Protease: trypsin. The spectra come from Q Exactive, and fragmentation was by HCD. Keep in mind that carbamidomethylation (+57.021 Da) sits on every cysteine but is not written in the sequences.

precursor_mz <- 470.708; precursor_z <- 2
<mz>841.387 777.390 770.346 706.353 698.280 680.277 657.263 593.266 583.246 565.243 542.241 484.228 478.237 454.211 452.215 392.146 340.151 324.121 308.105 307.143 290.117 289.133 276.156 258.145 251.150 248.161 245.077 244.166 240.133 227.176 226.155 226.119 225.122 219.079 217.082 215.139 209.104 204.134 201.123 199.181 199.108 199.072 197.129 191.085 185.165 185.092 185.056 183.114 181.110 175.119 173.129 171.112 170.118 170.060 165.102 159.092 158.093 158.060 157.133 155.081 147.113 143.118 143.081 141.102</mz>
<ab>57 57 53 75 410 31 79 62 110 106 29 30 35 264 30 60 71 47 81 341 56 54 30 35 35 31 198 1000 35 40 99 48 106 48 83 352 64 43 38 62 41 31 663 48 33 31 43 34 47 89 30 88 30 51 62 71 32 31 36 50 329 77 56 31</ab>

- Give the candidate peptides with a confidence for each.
  EIDEFCK
Confidence: very strong, 98%
Competing matches: none

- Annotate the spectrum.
  y1 147.113, a2 215.139, b2-H2O 225.122, y2-H2O 289.133, y2-NH3 290.117, y2 307.143, b3-H2O 340.151, DEF internal 392.146, y3 454.211, y4-H2O 565.243, y5 698.280

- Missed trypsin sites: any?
  Zero.

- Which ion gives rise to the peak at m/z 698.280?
  m/z 698.280 represents y5, namely the last 5 residues (DEFCK), charge 1+.

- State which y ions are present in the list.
  y1, y2, y3 and y5.